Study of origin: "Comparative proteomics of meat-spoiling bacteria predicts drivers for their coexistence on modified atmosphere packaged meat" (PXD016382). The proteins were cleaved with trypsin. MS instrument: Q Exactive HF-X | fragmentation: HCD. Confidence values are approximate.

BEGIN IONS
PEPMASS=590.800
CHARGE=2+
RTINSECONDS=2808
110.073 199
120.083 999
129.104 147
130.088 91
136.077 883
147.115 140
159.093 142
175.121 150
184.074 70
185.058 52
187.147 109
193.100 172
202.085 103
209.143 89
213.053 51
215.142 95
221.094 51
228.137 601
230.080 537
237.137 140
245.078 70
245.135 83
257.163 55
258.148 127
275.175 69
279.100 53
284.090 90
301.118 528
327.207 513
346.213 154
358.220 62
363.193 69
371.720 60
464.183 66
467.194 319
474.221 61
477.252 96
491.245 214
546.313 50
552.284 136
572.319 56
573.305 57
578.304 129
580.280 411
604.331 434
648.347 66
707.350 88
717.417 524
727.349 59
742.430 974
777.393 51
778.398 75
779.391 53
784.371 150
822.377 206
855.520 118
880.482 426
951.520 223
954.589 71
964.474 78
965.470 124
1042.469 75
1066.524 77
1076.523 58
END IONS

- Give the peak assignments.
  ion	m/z
y1 +R	175.12
y4 +NMA	491.25
y5 +I	604.33
y6 +L	717.42
y7 +Y	880.48
y8 +A	951.52
b2 +ND	230.08
b3 +A	301.12
b4 +Y	464.18
y4-NH3	474.22
b2-NH3	213.05
b3-NH3	284.09
a2	202.09
Y immonium	136.08

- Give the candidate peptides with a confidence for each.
  NDAYLINMAR
Estimated confidence: almost certain
Looks chimeric with: HVDDIFGYDETMAQK [z=3] - y1 147.12, b2 237.14, y2 275.18, y3 346.21, b4 467.19, y4 477.25, y5 578.30, b5 580.28, y6 707.35, b6 727.35, b7 784.37, y7 822.38, y9 1042.47